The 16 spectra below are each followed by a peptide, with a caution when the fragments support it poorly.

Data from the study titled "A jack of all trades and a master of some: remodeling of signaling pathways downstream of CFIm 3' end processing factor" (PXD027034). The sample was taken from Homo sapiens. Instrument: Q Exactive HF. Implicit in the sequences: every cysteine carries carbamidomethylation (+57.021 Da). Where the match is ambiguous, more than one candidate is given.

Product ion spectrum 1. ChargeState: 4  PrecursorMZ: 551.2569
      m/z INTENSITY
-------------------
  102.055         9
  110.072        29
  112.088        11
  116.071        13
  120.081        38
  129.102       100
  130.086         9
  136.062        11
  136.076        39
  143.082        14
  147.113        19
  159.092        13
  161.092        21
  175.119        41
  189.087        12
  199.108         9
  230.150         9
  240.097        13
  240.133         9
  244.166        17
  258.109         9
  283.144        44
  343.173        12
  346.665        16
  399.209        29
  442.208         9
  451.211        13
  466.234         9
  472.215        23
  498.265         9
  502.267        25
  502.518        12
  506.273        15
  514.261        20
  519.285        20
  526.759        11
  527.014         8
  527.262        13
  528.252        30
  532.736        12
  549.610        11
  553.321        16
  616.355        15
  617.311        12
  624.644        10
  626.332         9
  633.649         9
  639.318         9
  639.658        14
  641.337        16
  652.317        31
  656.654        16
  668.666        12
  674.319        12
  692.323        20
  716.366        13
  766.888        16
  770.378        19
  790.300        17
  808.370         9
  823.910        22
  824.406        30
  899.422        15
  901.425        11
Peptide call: TSS(ph)TVNTKFEKEELESHR [weak]; or TSST(ph)VNTKFEKEELESHR [very weak]; or TS(ph)STVNTKFEKEELESHR [very weak]
Observed mass: 2200.998 Da
Assignments under the best match:
  175.119 y1
  120.081 immonium F
  824.406 y13^2 iso1
  528.252 y4
  110.072 immonium H
  399.209 y3
  823.910 y13^2
  161.092 a2
  514.261 y8^2
  770.378 y6
  766.888 y12^2
  641.337 y5
  527.262 precursor-98^4 iso2
  716.366 y11^2
  343.173 y8^3
  189.087 b2
  526.759 precursor-98^4
  112.088 immonium R-17
  549.610 y13^3
  102.055 immonium E
  258.109 b3-98
  527.014 precursor-98^4 iso1

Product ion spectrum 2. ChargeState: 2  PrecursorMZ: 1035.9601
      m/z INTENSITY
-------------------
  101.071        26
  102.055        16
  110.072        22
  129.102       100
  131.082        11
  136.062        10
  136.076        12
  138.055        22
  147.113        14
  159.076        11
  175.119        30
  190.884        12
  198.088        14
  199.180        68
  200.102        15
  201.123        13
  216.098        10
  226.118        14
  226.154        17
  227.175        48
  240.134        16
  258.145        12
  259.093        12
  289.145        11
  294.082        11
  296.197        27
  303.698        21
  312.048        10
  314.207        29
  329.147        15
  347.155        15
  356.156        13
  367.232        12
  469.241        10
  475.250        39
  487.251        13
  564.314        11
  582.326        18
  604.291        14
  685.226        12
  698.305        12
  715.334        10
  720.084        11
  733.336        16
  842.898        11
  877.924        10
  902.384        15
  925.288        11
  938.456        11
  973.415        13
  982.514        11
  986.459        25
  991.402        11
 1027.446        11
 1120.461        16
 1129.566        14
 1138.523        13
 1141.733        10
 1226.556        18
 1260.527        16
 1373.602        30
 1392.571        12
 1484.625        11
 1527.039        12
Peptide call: LLSASQLS(ph)AEEEEEKQAE [very strong]
Calculated mass: 2069.9042 Da | Observed mass: 2069.906 Da | Order taken from the database: A4-A9, Q16-E18
Assignments:
  199.180 a2
  227.175 b2
  475.250 y4
  1373.602 y12-98
  314.207 b3
  296.197 b3-18
  101.071 immonium Q
  582.326 b6-18
  1120.461 y9
  733.336 y6
  1260.527 y11-98
  102.055 immonium E
  329.147 y3-18
  347.155 y3
  604.291 y5
  973.415 y8-18
  367.232 b4-18
  1027.446 precursor-17^2
  982.514 b10-98
  877.924 b16-98^2

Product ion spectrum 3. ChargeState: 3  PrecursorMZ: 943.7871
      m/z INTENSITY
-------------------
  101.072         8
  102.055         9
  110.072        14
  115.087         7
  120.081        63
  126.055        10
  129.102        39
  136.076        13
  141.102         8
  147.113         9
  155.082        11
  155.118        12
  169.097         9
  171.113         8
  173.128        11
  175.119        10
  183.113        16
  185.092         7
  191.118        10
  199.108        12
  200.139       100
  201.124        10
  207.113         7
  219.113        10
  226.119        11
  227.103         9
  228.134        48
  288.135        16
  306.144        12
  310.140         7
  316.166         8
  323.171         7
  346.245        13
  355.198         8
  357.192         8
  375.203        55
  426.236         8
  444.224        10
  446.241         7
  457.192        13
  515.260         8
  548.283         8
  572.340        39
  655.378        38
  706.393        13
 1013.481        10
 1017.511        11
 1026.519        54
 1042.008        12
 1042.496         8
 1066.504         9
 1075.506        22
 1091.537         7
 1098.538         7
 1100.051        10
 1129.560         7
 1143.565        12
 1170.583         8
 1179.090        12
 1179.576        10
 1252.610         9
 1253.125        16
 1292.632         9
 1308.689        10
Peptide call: NLFASFPTEESSINYTFKT(ph)PEKAK [very strong]
Calculated mass: 2828.3310 Da | Observed mass: 2828.339 Da | Order taken from the database: N1-L2, S5-F6, P7-N14, T16-T19, P20-E21, K22-A23
Assignments:
  200.139 a2
  120.081 immonium F
  375.203 b3
  1026.519 y18-98^2
  228.134 b2
  129.102 y1-18
  572.340 y5
  655.378 y6-98
  1075.506 y18^2
  1253.125 y22-98^2 iso1
  288.135 int. FAS-18
  346.245 y3
  136.076 immonium Y
  457.192 int. PTEE
  1179.090 y21-98^2
  306.144 int. FAS
  1143.565 y20-98^2
  199.108 int. PT
  201.124 y2-17
  219.113 int. FA
  1308.689 y11-98
  1179.576 y21-98^2 iso1
  1100.051 y19-98^2
  191.118 int. FA-28
  1066.504 y18-18^2
  1252.610 y22-98^2
  1292.632 y10
  147.113 y1
  227.103 int. PE
  102.055 immonium E
  171.113 int. PT-28
  355.198 int. PEK
  357.192 b3-18
  426.236 int. PEKA
  515.260 b5-18
  1129.560 y9
  446.241 b4

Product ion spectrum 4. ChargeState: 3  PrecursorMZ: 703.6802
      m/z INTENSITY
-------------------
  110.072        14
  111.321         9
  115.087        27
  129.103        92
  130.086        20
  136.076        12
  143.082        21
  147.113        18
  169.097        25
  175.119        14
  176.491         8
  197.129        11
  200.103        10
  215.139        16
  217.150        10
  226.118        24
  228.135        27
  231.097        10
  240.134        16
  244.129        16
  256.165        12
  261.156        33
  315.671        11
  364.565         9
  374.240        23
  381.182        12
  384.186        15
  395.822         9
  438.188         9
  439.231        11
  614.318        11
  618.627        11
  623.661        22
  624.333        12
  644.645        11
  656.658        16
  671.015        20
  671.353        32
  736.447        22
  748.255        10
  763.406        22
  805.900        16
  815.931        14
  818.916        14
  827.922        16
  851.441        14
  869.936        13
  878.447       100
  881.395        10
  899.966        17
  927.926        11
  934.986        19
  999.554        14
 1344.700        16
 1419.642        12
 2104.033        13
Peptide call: unassigned
Observed mass: 2108.019 Da

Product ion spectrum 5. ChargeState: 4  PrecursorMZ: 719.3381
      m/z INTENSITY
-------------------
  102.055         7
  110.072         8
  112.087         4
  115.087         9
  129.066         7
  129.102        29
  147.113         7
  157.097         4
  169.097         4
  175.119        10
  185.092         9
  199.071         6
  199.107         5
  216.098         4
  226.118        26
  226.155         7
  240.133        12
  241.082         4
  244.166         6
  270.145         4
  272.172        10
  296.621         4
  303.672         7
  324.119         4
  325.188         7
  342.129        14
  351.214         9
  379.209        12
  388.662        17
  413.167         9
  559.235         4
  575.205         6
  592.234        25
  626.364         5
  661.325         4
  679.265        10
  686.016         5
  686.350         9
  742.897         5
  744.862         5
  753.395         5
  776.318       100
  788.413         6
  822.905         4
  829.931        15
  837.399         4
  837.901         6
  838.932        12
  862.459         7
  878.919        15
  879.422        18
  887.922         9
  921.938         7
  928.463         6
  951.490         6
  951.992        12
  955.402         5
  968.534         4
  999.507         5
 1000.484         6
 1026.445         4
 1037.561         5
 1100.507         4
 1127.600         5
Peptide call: unidentified
Observed mass: 2873.323 Da

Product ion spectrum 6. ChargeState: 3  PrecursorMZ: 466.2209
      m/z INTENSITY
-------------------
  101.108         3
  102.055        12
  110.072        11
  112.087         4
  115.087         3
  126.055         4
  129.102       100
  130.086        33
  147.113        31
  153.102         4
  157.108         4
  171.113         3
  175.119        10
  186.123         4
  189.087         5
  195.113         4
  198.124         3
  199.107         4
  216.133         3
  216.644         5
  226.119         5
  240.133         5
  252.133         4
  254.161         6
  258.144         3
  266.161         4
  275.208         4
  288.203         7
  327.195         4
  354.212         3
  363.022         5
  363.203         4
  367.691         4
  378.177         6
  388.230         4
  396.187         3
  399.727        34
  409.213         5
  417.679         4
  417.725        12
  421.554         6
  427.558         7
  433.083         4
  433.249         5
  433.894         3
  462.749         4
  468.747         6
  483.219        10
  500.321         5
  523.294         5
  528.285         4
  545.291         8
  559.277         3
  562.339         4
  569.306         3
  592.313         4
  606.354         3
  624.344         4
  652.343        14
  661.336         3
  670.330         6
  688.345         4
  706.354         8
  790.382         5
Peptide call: none found
Observed mass: 1395.641 Da

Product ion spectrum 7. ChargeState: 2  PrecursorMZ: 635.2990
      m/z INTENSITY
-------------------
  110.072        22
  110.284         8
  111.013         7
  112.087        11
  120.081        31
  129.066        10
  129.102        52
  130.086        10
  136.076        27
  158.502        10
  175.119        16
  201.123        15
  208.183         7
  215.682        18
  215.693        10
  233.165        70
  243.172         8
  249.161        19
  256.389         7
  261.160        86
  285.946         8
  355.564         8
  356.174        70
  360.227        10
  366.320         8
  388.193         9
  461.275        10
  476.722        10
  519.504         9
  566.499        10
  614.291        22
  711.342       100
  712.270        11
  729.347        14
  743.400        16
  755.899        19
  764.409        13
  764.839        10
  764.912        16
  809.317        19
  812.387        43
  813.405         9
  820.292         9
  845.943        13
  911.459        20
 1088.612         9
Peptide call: LFVTPPEGSS(ph)R [weak]; or LFVTPPEGS(ph)SR [weak]
Observed mass: 1268.583 Da
Assignments under the best match:
  711.342 y7-98
  261.160 b2
  233.165 a2
  356.174 y7-98^2
  812.387 y8-98
  120.081 immonium F
  614.291 y6-98
  911.459 y9-98
  809.317 y7
  175.119 y1
  201.123 int. VT
  112.087 immonium R-17
  712.270 y6
  360.227 b3
  461.275 b4
  388.193 y4-98

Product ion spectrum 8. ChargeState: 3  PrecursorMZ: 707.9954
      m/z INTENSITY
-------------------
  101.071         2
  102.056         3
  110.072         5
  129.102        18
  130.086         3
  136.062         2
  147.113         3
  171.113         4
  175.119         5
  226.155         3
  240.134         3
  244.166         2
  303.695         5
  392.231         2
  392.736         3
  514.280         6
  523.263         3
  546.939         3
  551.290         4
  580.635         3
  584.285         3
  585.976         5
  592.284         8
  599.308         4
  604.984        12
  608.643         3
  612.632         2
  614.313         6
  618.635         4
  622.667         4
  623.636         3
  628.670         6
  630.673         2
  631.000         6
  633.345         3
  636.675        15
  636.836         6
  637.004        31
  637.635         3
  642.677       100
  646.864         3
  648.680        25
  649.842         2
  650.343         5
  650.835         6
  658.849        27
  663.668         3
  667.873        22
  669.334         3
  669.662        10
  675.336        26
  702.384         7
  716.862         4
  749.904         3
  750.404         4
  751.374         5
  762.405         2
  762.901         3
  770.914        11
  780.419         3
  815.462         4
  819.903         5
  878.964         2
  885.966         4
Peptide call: unassigned
Observed mass: 2120.964 Da

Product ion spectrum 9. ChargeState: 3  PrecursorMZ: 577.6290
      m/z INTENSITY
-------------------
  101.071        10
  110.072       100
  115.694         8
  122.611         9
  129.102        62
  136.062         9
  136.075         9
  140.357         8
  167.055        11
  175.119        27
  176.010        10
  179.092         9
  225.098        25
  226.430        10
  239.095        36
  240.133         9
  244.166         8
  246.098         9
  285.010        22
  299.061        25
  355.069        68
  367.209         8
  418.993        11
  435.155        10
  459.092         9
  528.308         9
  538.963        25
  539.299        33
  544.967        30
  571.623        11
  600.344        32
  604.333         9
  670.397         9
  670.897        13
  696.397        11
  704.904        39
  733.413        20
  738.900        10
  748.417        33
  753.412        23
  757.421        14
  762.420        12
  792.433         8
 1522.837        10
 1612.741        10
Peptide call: unknown
Observed mass: 1729.865 Da

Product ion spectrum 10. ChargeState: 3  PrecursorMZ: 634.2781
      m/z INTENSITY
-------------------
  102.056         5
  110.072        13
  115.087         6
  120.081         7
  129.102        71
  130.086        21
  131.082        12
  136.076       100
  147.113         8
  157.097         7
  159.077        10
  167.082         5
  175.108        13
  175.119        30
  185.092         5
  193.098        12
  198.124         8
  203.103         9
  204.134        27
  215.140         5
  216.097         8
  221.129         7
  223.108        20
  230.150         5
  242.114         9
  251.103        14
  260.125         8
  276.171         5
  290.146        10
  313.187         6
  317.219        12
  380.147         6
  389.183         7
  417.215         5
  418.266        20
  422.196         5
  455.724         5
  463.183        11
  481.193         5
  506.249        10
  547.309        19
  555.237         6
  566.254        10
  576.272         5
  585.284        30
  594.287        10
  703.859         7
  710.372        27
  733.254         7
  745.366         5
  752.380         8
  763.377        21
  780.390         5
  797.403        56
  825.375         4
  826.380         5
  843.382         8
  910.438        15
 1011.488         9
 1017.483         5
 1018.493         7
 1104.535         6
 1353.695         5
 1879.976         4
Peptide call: TTKS(ph)PSDSGYSYETIGK [weak]; or TTKSPS(ph)DSGYSYETIGK [very weak]; or TTKSPSDS(ph)GYSYETIGK [very weak]; or TT(ph)KSPSDSGYSYETIGK [very weak]
Observed mass: 1899.812 Da
Assignments under the best match:
  136.076 immonium Y
  129.102 y1-18
  797.403 y7
  204.134 y2
  710.372 y6
  130.086 y1-17
  223.108 int. YS-28
  418.266 y4
  547.309 y5
  251.103 int. YS
  175.108 a2
  317.219 y3
  203.103 b2
  147.113 y1
  843.382 b9-98
  157.097 b3-18^2
  313.187 b3-18
  380.147 int. SYE
  1017.483 y9
  230.150 int. TK
  215.140 int. TI
  422.196 b9-98^2
  185.092 b2-18
  102.056 immonium E
  481.193 int. SYET

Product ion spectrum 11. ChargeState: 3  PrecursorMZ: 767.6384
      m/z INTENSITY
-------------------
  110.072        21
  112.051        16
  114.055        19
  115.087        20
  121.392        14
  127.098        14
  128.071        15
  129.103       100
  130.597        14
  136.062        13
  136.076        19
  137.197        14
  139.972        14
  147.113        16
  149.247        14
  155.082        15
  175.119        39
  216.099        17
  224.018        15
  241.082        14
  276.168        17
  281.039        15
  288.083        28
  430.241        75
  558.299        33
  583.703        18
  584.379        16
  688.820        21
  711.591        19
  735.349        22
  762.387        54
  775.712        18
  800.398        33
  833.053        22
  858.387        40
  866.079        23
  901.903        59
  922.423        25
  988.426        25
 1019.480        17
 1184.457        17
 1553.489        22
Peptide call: no peptide assigned
Observed mass: 2299.893 Da

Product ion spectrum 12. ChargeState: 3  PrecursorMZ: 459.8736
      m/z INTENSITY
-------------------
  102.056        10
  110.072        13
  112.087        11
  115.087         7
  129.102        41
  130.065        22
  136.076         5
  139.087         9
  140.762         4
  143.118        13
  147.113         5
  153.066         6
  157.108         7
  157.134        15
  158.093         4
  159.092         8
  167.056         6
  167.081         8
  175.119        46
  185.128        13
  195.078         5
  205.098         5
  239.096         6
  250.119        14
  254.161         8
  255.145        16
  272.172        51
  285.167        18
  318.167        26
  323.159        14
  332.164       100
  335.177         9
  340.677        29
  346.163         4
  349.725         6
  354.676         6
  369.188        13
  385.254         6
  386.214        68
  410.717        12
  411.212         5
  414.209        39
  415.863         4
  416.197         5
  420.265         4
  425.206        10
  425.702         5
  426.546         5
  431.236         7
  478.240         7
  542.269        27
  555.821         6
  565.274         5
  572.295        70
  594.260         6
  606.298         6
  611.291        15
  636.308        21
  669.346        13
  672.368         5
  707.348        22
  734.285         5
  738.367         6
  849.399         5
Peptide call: no confident match
Observed mass: 1376.599 Da

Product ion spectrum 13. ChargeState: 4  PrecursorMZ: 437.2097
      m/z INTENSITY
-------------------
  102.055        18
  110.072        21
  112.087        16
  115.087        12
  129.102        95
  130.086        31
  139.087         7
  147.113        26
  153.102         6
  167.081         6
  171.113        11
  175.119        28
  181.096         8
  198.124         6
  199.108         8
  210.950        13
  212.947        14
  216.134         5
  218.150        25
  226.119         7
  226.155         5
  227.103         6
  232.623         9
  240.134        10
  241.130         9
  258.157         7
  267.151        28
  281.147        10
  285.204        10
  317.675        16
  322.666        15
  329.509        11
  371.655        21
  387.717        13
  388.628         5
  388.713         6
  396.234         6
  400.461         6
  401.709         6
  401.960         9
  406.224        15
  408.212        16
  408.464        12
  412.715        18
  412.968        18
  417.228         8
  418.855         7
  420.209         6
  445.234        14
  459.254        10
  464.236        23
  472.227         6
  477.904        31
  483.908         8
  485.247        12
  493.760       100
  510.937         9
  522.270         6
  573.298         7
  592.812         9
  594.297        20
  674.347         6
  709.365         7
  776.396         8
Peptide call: unknown
Observed mass: 1744.810 Da

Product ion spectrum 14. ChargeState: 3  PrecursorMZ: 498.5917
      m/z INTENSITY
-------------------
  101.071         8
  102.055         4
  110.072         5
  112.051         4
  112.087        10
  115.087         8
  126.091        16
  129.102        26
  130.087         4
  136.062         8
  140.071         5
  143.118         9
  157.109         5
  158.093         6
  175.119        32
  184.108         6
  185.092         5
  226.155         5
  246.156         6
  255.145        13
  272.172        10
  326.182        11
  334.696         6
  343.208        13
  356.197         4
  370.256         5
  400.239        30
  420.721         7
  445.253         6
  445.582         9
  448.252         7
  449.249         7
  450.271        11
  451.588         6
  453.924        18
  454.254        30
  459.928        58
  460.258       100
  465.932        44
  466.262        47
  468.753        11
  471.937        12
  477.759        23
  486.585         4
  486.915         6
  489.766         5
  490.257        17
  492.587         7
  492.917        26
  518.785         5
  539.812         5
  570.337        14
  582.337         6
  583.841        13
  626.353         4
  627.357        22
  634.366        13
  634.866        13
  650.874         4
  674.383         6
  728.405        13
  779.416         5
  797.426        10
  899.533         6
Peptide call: no confident match
Observed mass: 1492.753 Da

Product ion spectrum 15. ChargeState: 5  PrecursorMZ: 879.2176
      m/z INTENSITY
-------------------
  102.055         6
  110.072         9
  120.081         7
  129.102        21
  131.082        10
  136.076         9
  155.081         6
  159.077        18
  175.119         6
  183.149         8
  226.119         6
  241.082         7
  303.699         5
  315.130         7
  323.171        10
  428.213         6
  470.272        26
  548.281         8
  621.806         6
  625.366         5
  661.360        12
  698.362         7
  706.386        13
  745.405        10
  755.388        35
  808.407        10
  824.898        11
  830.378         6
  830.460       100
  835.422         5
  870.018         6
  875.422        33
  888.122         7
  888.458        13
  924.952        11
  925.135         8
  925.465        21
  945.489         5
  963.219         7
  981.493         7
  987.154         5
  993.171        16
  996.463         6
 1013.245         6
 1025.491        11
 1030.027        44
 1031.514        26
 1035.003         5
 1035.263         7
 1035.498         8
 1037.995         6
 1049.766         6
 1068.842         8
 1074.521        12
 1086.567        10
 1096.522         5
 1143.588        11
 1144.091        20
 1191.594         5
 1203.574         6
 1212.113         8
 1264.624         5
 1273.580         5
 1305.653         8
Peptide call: TGSSLLKEEEEDGQEGS(ph)IHNLPLVTSQRPFYDGPMPTPR [strong]
Calculated mass: 4391.0417 Da | Observed mass: 4391.052 Da | Order taken from the database: T1-G2, S3-E9, G13-I18, S26-D32, P34-M35, P36-P38
Assignments:
  1030.027 y18^2
  755.388 y7
  875.422 y15^2
  470.272 y4
  925.465 y16^2 iso1
  1144.091 y20^2 iso1
  159.077 b2
  1074.521 b10
  1025.491 y27^3
  1143.588 y20^2
  824.898 y14^2
  924.952 y16^2
  808.407 y21^3
  131.082 a2
  1086.567 y19^2
  136.076 immonium Y
  110.072 immonium H
  1212.113 y21^2
  698.362 y6
  120.081 immonium F
  315.130 b4-18
  981.493 y17^2
  175.119 y1
  102.055 immonium E
  1203.574 b11
  155.081 int. GP
  428.213 b5-18
  945.489 b9

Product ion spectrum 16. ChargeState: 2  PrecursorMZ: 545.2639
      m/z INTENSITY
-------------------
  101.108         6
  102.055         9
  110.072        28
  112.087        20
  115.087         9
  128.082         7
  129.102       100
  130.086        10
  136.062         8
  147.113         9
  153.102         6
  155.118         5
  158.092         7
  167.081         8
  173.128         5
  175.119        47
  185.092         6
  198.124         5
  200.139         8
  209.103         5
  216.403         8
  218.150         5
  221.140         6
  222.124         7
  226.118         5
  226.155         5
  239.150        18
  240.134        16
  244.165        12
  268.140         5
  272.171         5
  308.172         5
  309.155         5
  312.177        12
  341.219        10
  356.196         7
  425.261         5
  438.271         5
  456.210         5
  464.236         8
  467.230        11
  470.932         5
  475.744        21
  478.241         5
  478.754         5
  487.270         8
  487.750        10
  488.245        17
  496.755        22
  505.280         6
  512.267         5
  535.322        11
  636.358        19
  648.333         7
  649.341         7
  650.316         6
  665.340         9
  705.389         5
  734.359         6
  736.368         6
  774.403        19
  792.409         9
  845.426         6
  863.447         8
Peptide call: KASS(ph)PNLHR [strong]; or KAS(ph)SPNLHR [very weak]
Calculated mass: 1088.5128 Da | Observed mass: 1088.513 Da | Order taken from the database: K1-A2, S3-S4, P5-N6
Assignments under the best match:
  175.119 y1
  110.072 immonium H
  112.087 immonium R-17
  636.358 y5
  312.177 y2
  792.409 y7-98
  863.447 y8-98
  200.139 b2
  158.092 y1-17
  356.196 b4-98
  101.108 a1
  425.261 y3